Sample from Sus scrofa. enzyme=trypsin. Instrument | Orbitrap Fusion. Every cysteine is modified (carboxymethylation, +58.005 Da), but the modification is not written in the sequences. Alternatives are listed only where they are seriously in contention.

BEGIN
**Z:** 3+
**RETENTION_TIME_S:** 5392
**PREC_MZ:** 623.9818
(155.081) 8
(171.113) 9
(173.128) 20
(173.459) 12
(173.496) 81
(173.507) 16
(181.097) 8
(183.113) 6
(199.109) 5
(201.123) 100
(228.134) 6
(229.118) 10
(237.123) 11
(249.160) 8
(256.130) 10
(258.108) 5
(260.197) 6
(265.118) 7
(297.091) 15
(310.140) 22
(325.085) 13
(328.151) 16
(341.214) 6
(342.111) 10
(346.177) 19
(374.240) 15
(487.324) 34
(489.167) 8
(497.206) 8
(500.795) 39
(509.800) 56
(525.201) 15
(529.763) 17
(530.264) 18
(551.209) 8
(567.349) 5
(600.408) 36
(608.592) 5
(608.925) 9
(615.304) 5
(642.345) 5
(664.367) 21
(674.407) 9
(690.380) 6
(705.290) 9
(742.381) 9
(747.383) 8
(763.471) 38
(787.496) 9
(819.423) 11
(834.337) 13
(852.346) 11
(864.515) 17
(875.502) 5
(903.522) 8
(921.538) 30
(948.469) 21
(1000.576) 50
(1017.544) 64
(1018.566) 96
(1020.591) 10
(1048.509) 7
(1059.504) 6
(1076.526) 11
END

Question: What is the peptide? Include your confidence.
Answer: VTYCPTEPGTYIINIK (prob. 99%)

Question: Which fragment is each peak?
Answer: y2+ = 260.197, y3+ = 374.240, y4+ = 487.324, y5+ = 600.408, y6+ = 763.471, y7+ = 864.515, y8+ = 921.538, y9++ = 509.800, b2+ = 201.123, b4+ = 525.201, b7+ = 852.346, y8-H2O+ = 903.522, y9-H2O+ = 1000.576, y9-H2O++ = 500.795, y12-H2O++ = 664.367, b2-H2O+ = 183.113, b3-H2O+ = 346.177, b6-H2O+ = 705.290, b7-H2O+ = 834.337, a2+ = 173.128, a4+ = 497.206, internal-PG = 155.081, internal-PT-CO = 171.113, internal-PT-H2O = 181.097, internal-PT = 199.109, internal-IN = 228.134, internal-TY-CO = 237.123, internal-PGT = 256.130, internal-TY = 265.118, internal-YC-CO = 297.091, internal-PTE-H2O = 310.140, internal-YC = 325.085, internal-PTE = 328.151, internal-CPTE = 489.167

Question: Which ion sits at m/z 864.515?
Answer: The peak at m/z 864.515 is assigned to y7+, which represents the last 7 residues (TYIINIK), charge 1+.